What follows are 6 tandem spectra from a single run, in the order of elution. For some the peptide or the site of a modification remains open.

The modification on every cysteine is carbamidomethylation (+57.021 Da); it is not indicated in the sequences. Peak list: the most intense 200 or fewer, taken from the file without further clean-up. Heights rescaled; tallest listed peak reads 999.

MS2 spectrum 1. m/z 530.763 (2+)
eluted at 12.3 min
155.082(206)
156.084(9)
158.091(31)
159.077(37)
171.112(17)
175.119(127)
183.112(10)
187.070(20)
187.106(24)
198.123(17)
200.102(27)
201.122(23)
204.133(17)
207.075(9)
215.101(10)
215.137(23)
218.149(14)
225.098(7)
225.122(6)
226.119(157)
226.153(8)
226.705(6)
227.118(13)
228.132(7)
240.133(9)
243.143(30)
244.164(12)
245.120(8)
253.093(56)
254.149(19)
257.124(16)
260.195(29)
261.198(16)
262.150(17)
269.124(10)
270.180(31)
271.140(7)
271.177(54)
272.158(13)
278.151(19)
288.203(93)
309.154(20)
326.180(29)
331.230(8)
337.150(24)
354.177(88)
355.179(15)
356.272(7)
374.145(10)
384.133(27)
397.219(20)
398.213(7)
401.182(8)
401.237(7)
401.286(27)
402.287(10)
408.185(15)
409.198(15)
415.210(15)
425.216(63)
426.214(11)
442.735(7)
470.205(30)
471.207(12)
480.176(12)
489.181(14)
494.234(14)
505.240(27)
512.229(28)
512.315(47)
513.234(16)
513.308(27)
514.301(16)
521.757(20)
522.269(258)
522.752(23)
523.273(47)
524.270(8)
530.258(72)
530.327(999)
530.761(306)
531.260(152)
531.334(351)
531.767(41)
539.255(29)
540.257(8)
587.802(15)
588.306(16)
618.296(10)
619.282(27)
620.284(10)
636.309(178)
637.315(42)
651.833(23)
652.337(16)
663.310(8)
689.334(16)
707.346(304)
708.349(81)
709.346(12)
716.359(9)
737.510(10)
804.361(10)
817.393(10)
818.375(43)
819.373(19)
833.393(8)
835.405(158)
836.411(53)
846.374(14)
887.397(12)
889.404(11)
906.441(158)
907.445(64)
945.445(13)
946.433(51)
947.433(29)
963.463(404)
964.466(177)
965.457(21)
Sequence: PGAQANPYSR (99%)
Peak assignments: 155.082 b2, 156.084 b2 M+1, 158.091 y1-NH3, 175.119 y1, 198.123 a3, 200.102 internal AQ, 226.119 b3, 257.124 internal GAQ, 262.150 y2, 271.140 internal AQA, 326.180 a4, 337.150 b4-NH3, 354.177 b4, 355.179 b4 M+1, 397.219 a5, 408.185 b5-NH3, 409.198 y7-H2O 2+, 425.216 b5, 505.240 y4-NH3, 521.757 parent-H2O 2+, 522.269 y4, 523.273 y4 M+1, 530.761 parent 2+, 531.260 parent 2+ M+1, 531.767 parent 2+ M+2, 539.255 b6, 540.257 b6 M+1, 618.296 b7-H2O, 619.282 b7-NH3, 620.284 b7-NH3 M+1, 636.309 b7, 637.315 b7 M+1, 689.334 y6-H2O, 707.346 y6, 708.349 y6 M+1, 817.393 y7-H2O, 818.375 y7-NH3, 819.373 y7-NH3 M+1, 835.405 y7, 836.411 y7 M+1, 906.441 y8, 907.445 y8 M+1, 945.445 y9-H2O, 946.433 y9-NH3, 947.433 y9-NH3 M+1, 963.463 y9, 964.466 y9 M+1

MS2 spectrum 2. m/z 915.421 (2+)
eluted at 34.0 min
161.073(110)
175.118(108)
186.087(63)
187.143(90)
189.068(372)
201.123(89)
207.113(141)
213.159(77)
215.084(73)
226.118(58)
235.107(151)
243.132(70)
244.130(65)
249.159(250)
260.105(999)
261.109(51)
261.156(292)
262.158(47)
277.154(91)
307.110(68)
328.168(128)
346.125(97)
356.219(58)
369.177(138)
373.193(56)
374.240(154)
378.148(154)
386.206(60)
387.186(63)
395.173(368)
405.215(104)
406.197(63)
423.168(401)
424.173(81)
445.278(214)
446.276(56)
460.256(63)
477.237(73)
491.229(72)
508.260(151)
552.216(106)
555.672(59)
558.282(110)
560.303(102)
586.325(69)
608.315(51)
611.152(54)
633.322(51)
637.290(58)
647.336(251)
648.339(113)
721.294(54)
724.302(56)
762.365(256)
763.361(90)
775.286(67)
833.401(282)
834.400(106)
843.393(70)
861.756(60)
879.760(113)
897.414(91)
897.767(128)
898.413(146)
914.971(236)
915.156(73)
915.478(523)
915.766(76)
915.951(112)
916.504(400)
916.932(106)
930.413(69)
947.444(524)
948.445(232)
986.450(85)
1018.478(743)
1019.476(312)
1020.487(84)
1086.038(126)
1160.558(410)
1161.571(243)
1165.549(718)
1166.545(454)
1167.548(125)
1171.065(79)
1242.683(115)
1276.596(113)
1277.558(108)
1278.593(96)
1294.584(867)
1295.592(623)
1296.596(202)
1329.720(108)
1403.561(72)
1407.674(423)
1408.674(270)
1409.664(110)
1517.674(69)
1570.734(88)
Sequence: not identified

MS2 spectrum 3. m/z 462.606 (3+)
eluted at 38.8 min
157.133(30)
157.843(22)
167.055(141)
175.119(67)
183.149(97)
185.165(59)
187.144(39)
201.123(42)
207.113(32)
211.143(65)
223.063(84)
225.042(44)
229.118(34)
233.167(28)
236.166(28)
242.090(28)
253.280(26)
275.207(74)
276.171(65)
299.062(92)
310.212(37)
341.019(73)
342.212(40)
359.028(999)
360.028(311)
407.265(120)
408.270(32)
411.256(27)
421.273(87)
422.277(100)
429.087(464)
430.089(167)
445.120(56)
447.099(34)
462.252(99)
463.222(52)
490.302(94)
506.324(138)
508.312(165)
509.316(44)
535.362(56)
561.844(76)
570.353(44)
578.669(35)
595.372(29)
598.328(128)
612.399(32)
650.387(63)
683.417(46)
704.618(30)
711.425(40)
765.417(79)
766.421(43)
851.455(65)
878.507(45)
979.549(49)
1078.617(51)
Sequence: PPIVTLDDLFKK (99%)
Peak assignments: 275.207 y2, 310.212 internal PIV, 407.265 b4, 408.270 b4 M+1, 422.277 y3, 490.302 b5-H2O, 508.312 b5, 509.316 b5 M+1, 535.362 y4, 650.387 y5, 765.417 y6, 766.421 y6 M+1, 851.455 b8, 878.507 y7, 979.549 y8, 1078.617 y9

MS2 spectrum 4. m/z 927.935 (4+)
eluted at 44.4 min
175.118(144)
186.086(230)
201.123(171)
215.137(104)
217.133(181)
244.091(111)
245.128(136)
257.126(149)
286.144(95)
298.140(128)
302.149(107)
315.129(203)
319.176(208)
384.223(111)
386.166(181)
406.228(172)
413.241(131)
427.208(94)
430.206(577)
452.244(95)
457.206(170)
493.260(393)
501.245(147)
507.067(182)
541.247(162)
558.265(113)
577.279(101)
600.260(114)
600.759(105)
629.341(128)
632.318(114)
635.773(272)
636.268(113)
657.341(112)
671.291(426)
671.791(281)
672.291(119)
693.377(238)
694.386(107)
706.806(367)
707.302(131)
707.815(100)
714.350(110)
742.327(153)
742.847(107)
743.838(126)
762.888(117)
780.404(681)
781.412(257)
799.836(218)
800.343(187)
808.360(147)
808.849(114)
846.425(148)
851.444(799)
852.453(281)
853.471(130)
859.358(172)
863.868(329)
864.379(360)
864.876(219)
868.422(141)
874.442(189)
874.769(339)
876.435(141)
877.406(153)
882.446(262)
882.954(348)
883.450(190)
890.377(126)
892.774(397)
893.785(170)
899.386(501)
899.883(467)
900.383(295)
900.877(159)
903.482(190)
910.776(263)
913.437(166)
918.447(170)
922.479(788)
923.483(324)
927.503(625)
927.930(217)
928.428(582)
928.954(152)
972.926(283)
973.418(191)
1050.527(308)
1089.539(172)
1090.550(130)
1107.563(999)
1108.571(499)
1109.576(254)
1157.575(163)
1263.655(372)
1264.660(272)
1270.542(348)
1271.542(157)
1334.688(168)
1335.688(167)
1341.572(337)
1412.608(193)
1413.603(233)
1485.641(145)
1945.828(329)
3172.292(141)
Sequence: APEAAWNHDMFAAADQAFPFGQAGVGQAASSISTGTK at M+1 (98%)
Peak assignments: 186.086 internal GQ, 201.123 internal SI, 217.133 internal FP-CO, 244.091 internal DQ, 245.128 internal FP, 257.126 internal GQA, 298.140 b3, 302.149 internal PFG, 315.129 internal ADQ, 386.166 internal AADQ, 406.228 y4, 430.206 internal PFGQ, 493.260 y5, 501.245 internal PFGQA, 558.265 internal PFGQAG, 632.318 y14 2+, 635.773 b11 2+, 671.291 b12 2+, 671.791 b12 2+ M+1, 672.291 b12 2+ M+2, 693.377 y7, 694.386 y7 M+1, 706.806 b13 2+, 707.302 b13 2+ M+1, 742.327 b14 2+, 780.404 y8, 781.412 y8 M+1, 799.836 b15 2+, 800.343 b15 2+ M+1, 851.444 y9, 852.453 y9 M+1, 863.868 b16 2+, 877.406 b8, 882.446 y19 2+, 882.954 y19 2+ M+1, 883.450 y19 2+ M+2, 890.377 b17-H2O 2+, 899.386 b17 2+, 899.883 b17 2+ M+1, 900.383 b17 2+ M+2, 900.877 b17 2+ M+3, 922.479 y10, 923.483 y10 M+1, 972.926 b18 2+, 1050.527 y11, 1089.539 y12-H2O, 1090.550 y12-H2O M+1, 1107.563 y12, 1108.571 y12 M+1, 1109.576 y12 M+2, 1263.655 y14, 1264.660 y14 M+1, 1270.542 b11, 1271.542 b11 M+1, 1334.688 y15, 1335.688 y15 M+1, 1341.572 b12, 1412.608 b13, 1413.603 b13 M+1

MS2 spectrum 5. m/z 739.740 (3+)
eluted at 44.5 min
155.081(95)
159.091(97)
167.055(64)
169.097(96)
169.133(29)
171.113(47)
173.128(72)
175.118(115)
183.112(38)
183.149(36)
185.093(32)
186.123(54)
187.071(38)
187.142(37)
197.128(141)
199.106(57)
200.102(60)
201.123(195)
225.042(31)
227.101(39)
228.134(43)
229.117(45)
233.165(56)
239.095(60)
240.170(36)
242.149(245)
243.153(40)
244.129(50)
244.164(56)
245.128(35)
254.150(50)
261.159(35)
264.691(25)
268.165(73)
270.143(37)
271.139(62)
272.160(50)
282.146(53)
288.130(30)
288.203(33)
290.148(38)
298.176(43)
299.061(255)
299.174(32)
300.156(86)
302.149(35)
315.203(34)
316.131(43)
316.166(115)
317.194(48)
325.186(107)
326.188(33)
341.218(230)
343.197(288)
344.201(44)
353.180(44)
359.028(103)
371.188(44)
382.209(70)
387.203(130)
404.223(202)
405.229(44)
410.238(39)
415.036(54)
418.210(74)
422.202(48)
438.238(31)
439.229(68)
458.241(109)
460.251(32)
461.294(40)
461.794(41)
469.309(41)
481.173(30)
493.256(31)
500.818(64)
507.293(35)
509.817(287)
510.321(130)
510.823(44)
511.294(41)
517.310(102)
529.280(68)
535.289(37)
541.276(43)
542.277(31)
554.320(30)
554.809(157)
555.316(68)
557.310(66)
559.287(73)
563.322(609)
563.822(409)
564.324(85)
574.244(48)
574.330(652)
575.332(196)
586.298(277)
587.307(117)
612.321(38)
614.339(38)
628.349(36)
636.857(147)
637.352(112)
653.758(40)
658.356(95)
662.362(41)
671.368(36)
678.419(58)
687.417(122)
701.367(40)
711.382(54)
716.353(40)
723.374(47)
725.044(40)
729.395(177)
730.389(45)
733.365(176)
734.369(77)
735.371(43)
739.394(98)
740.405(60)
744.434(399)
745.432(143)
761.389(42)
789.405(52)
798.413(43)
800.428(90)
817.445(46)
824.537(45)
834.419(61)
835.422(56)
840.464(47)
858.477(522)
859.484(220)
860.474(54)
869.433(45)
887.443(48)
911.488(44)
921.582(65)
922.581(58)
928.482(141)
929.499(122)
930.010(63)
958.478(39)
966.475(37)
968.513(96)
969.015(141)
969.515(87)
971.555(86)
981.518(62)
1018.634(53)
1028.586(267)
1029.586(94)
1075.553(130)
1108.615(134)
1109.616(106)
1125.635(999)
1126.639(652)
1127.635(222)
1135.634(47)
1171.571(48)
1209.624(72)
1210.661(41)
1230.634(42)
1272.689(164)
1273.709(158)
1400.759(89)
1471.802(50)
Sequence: ASVTPAFAAQFPGLNGLGLSAAR at M+1 (90%)
Peak assignments: 155.081 internal PG, 169.097 internal PA, 171.113 internal GL, 173.128 internal VT-CO, 175.118 y1, 183.112 internal VT-H2O, 199.106 internal TP, 200.102 internal AQ, 201.123 internal VT, 228.134 internal LN, 245.128 internal FP, 254.150 internal LSA-H2O, 268.165 internal PGL, 270.143 internal TPA, 271.139 internal AAQ, 272.160 internal LSA, 290.148 internal AFA, 298.176 internal VTP, 302.149 internal FPG, 316.166 internal PAF, 317.194 y3, 341.218 internal GLGL, 343.197 internal LSAA, 344.201 internal LSAA M+1, 382.209 internal PGLN, 387.203 y4-NH3, 404.223 y4, 405.229 y4 M+1, 418.210 internal FAAQ, 438.238 b5-H2O, 439.229 internal PGLNG, 458.241 internal PAFAA, 517.310 y5, 554.320 y12-H2O 2+, 554.809 y12-NH3 2+, 555.316 y12-NH3 2+ M+1, 557.310 y6-NH3, 563.322 y12 2+, 563.822 y12 2+ M+1, 564.324 y12 2+ M+2, 574.330 y6, 575.332 y6 M+1, 586.298 internal PAFAAQ, 628.349 y13-NH3 2+, 636.857 y13 2+, 687.417 y7, 739.394 parent 3+, 744.434 y8, 745.432 y8 M+1, 798.413 b9-H2O, 840.464 y9-H2O, 858.477 y9, 859.484 y9 M+1, 929.499 y19 2+, 971.555 y10, 1028.586 y11, 1029.586 y11 M+1, 1108.615 y12-NH3, 1109.616 y12-NH3 M+1, 1125.635 y12, 1126.639 y12 M+1, 1127.635 y12 M+2, 1171.571 b12-NH3, 1272.689 y13, 1400.759 y14, 1471.802 y15

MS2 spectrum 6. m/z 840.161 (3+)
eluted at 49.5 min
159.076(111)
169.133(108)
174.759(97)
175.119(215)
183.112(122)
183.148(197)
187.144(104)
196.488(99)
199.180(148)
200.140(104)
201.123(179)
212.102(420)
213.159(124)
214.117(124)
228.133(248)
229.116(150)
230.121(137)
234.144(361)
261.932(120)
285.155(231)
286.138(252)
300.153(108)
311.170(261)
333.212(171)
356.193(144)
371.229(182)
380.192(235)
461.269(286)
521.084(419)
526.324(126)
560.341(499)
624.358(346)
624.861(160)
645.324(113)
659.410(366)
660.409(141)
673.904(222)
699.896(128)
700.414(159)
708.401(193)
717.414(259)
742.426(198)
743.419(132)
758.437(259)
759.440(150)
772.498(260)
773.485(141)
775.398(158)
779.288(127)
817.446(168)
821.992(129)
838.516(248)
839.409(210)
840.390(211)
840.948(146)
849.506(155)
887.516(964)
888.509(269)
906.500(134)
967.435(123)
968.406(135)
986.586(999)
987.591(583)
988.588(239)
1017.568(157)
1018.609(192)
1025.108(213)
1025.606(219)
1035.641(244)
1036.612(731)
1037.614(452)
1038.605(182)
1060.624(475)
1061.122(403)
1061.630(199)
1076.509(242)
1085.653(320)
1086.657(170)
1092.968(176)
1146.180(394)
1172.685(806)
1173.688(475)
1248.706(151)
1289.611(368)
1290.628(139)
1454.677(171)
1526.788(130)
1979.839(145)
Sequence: LN(deam)GIALRVPTPNVSVVDLVVQVSK (75%) or none of these (25%)
Peak assignments: 200.140 internal VQ-CO, 201.123 a2, 212.102 internal PN, 213.159 internal LV, 214.117 internal NV, 228.133 internal VQ, 229.116 b2, 234.144 y2, 286.138 b3, 311.170 internal PNV, 333.212 y3, 461.269 y4, 560.341 y5, 624.358 b12 2+, 624.861 b12 2+ M+1, 659.410 y6, 660.409 y6 M+1, 673.904 b13 2+, 708.401 b14-H2O 2+, 717.414 b14 2+, 758.437 b15-NH3 2+, 772.498 y7, 838.516 b8, 887.516 y8, 986.586 y9, 987.591 y9 M+1, 988.588 y9 M+2, 1018.609 b10-H2O, 1025.108 y19 2+, 1025.606 y19 2+ M+1, 1036.612 b10, 1037.614 b10 M+1, 1060.624 y20 2+, 1061.122 y20 2+ M+1, 1061.630 y20 2+ M+2, 1085.653 y10, 1086.657 y10 M+1, 1172.685 y11, 1173.688 y11 M+1

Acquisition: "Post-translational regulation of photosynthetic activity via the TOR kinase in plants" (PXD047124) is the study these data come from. Sample origin: Nicotiana benthamiana. Sample details: material: leaf. Proteins were subjected to digestion with trypsin. The peptide ions were fragmented by HCD; the mass spectrometer was Q Exactive.